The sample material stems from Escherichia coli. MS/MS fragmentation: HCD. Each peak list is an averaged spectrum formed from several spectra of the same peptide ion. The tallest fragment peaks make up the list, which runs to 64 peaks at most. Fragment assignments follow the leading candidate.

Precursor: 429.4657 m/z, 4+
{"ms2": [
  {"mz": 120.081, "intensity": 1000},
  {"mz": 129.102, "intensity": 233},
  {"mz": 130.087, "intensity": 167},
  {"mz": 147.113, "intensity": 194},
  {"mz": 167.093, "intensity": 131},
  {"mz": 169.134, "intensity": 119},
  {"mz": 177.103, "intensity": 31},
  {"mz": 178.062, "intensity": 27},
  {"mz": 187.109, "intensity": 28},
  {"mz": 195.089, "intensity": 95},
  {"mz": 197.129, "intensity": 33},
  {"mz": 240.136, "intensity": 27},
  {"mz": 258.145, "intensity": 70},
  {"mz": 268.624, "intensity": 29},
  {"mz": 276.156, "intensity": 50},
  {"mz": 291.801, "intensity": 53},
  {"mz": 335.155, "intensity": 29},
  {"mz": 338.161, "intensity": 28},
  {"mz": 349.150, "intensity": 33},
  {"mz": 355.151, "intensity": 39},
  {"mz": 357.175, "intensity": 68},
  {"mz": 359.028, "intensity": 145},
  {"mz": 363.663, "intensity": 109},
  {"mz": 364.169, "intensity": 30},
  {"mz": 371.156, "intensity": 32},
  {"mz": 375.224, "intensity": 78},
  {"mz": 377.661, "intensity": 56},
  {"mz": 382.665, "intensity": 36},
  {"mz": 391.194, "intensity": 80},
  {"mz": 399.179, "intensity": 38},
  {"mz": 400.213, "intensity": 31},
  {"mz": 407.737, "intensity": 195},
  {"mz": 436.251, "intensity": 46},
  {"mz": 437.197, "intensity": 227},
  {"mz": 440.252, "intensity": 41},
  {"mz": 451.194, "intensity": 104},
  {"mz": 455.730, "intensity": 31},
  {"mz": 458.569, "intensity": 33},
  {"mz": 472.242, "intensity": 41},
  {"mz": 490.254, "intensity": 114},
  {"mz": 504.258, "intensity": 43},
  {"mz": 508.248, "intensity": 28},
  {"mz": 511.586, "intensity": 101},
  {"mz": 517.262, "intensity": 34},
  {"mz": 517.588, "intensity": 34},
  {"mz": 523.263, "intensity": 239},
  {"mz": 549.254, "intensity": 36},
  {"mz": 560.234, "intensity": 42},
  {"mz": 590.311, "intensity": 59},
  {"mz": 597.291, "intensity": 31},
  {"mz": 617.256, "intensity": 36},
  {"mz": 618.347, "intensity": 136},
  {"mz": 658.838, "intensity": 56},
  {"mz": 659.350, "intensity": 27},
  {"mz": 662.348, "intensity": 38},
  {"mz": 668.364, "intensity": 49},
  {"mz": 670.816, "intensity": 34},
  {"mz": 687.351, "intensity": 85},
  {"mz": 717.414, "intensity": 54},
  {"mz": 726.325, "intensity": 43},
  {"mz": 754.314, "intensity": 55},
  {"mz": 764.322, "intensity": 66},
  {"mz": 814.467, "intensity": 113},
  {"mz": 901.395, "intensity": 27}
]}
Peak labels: 147.113 -> y1 | 276.156 -> y2 | 375.224 -> y3 | 490.254 -> y4 | 618.347 -> y5 | 717.414 -> y6 | 814.467 -> y7 | 407.737 -> y7^2 | 590.311 -> y11^2 | 658.838 -> y12^2 | 504.258 -> y14^3 | 399.179 -> b3 | 268.624 -> b4^2 | 764.322 -> b7 | 382.665 -> b7^2 | 451.194 -> b8^2 | 549.254 -> b10^2 | 670.816 -> b12^2 | 129.102 -> y1-H2O | 130.087 -> y1-NH3 | 258.145 -> y2-H2O | 472.242 -> y4-H2O | 177.103 -> a1 | 167.093 -> int(GH-CO) | 169.134 -> int(PV-CO) | 195.089 -> int(GH) | 197.129 -> int(PV) | 440.252 -> int(PVKD) | 668.364 -> int(PVKDVE) | 120.081 -> imm. F | 659.350 -> y12^2 M+1
Potential peptides:
1. [Carbamidomethyl]-FGHHGGNHPVKDVEK 75%
2. FGH[Carbamidomethyl]HGGNHPVKDVEK 15%
Protein match: Carbamoyl phosphate synthase small chain (carA, P0A6F1)
Protein's organism: Escherichia coli